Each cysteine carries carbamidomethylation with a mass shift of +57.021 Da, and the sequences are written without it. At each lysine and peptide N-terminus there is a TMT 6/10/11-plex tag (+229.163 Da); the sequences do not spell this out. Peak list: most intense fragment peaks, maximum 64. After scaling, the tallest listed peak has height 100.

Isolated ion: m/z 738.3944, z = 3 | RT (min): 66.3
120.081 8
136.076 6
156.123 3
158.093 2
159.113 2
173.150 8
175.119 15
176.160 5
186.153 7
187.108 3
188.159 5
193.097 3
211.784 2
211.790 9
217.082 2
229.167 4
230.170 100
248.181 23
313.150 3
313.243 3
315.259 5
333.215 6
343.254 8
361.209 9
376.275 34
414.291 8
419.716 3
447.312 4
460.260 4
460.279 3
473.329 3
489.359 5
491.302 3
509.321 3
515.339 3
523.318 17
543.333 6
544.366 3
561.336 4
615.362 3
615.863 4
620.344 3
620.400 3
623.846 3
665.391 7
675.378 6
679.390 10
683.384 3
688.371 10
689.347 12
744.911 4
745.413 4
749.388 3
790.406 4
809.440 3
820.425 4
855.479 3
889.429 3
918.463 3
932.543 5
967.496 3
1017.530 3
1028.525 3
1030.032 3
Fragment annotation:
120.081 → immonium F
230.170 → cleaved tag
333.215 → a1
361.209 → b1
376.275 → y1
460.279 → b2
491.302 → y2
620.344 → y3
623.846 → b7++
688.371 → b8-H2O++
689.347 → b4
749.388 → y4
820.425 → y5
889.429 → b6
967.496 → y6
Candidates, best first:
* MVNDAEKFAEEDK (very strong)
Modified residues: only the fixed ones | Elemental formula: C88[13C]12H160N19[15N]3O31S | Error: -1.8 ppm | Cleavages seen: 10 of 12 | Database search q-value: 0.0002 | Taxon: Mus musculus | Residues whose order the peaks leave open: N3-D4, A5-E6

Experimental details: Sample species: Mus musculus. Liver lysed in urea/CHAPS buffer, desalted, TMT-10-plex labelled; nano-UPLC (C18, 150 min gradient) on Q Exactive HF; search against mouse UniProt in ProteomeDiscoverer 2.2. The sample: material: liver. The digestion used trypsin. Mass spectrometer used: Q Exactive HF.